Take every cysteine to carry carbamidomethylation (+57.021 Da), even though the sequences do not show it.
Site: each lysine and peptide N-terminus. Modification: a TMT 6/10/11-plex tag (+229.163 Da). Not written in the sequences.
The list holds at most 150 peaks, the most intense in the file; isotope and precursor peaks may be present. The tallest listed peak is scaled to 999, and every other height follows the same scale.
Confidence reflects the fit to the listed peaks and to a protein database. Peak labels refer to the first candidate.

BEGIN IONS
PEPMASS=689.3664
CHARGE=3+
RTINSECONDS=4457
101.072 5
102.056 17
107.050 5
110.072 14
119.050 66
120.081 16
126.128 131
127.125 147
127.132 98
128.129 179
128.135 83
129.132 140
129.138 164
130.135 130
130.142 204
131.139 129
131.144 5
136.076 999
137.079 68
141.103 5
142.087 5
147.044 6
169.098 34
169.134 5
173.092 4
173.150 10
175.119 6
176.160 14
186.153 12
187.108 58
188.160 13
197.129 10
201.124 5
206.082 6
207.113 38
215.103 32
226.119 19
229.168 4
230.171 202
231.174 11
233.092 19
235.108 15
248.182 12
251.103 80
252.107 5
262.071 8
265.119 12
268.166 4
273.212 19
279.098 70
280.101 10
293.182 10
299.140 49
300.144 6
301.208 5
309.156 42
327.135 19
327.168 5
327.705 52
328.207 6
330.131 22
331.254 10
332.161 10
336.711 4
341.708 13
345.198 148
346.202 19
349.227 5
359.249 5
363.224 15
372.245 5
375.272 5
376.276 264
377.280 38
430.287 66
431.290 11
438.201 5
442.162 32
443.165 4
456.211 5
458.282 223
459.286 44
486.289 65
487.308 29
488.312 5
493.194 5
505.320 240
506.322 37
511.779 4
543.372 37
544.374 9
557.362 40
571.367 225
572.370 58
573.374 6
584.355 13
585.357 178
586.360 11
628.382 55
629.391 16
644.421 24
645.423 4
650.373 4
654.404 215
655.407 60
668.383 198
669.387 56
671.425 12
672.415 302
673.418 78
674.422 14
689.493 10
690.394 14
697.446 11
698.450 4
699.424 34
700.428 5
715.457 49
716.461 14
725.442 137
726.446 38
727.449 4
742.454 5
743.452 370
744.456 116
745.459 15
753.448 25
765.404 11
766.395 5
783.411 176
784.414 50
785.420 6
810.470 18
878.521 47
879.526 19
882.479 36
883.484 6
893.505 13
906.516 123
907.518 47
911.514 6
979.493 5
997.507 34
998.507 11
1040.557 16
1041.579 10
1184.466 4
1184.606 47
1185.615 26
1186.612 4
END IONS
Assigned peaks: 376.28 is y1 +K, 505.32 is y2 +E, 668.38 is y3 +Y, 783.41 is y4 +D, 882.48 is y5 +V, 997.51 is y6 +D, 345.20 is b1 +D, 458.28 is b2 +L, 571.37 is b3 +L, 672.42 is b4 +T, 743.45 is b5 +A, 906.52 is b6 +Y, 1184.61 is b8 +YD, 359.25 is y1-17, 487.31 is y2-18, 650.37 is y3-18, 765.40 is y4-18, 979.49 is y6-18, 654.40 is b4-18, 725.44 is b5-18, 430.29 is a2, 543.37 is a3, 644.42 is a4, 715.46 is a5, 878.52 is a6, 173.09 is int TA, 187.11 is int DV-28, 207.11 is int AY-28, 215.10 is int DV, 235.11 is int AY, 251.10 is int YD-28, 279.10 is int YD, 299.14 is int YY-28, 327.14 is int YY, 330.13 is int DVD, 442.16 is int YYD, 493.19 is int YDVD, 102.06 is imm E, 136.08 is imm Y, 230.17 is tag ion, 126.13 is tag reporter, 127.13 is tag reporter, 127.13 is tag reporter, 128.13 is tag reporter, 128.14 is tag reporter, 129.13 is tag reporter, 129.14 is tag reporter, 130.14 is tag reporter, 130.14 is tag reporter, 131.14 is tag reporter, 131.14 is tag reporter, 137.08 is imm Y M+1, 231.17 is tag ion M+1, 252.11 is int YD-28 M+1, 280.10 is int YD M+1, 300.14 is int YY-28 M+1, 346.20 is b1 M+1, 377.28 is y1 M+1, 431.29 is a2 M+1, 443.17 is int YYD M+1, 459.29 is b2 M+1, 488.31 is y2-18 M+1, 506.32 is y2 M+1, 544.37 is a3 M+1, 572.37 is b3 M+1, 573.37 is b3 M+2, 645.42 is a4 M+1, 655.41 is b4-18 M+1, 669.39 is y3 M+1, 673.42 is b4 M+1, 674.42 is b4 M+2, 716.46 is a5 M+1, 726.45 is b5-18 M+1, 727.45 is b5-18 M+2, 744.46 is b5 M+1, 745.46 is b5 M+2, 784.41 is y4 M+1, 785.42 is y4 M+2, 879.53 is a6 M+1, 883.48 is y5 M+1, 907.52 is b6 M+1, 998.51 is y6 M+1, 1185.62 is b8 M+1, 1186.61 is b8 M+2
Likeliest peptide: DLLTAYYDVDYEK [99%]
Mods: only the fixed ones
Error: +5.4 ppm
Species: Mus musculus
Neutral mass: 2065.077 Da
Order not fixed by the main ion series: none

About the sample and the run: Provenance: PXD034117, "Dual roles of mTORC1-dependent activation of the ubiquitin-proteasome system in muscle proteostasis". Species sampled: Mus musculus. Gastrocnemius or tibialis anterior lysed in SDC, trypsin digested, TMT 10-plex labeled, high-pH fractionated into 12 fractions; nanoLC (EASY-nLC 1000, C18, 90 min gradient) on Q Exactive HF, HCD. The sample: material: skeletal muscle. The peptides come from proteins digested with trypsin. The instrument in this experiment was Q Exactive HF.